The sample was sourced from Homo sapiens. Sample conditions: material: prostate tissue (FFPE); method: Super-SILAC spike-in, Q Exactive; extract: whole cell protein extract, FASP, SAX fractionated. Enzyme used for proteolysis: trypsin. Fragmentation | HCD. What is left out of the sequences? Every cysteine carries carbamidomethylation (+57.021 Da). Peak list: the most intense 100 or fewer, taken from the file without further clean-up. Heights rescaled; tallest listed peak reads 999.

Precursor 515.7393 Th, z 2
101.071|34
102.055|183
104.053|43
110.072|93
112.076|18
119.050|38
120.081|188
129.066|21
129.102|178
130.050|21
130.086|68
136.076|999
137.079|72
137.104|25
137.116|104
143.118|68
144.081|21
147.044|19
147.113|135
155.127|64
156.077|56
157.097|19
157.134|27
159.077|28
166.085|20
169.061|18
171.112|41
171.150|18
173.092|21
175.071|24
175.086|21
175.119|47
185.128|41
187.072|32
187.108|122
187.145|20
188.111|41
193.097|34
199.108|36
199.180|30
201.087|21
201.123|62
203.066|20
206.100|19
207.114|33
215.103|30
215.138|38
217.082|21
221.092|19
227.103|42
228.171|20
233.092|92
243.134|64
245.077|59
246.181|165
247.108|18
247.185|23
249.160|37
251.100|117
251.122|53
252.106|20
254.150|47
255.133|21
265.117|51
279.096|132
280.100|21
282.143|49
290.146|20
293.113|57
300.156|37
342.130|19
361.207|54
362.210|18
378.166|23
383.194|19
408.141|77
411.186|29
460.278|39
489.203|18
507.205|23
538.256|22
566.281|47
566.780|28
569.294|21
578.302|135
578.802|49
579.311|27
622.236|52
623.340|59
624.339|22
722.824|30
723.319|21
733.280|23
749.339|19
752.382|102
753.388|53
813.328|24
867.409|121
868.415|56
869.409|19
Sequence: YDEYVN[Deamidated]VK, probability 0.99
Chemical formula: C47H67N9O17
Precursor mass error: -1.4 ppm
Matched intensity: 48%
Bond coverage: 7 of 7
From protein: Programmed cell death 6-interacting protein (PDCD6IP, Q8WUM4)
Peak annotations:
102.055	Imm-E
129.102	y1-H2O
130.086	y1-NH3
136.076	Imm-Y
137.079	Imm-Y isotope
147.113	y1
228.171	y2-H2O
246.181	y2
247.185	y2 isotope
251.100	a2
252.106	a2 isotope
279.096	b2
280.100	b2 isotope
361.207	y3
362.210	y3 isotope
378.166	int(YVN[Deamidated])
408.141	b3
460.278	y4
507.205	int(DEYV)
623.340	y5
624.339	y5 isotope
752.382	y6
753.388	y6 isotope
867.409	y7
868.415	y7 isotope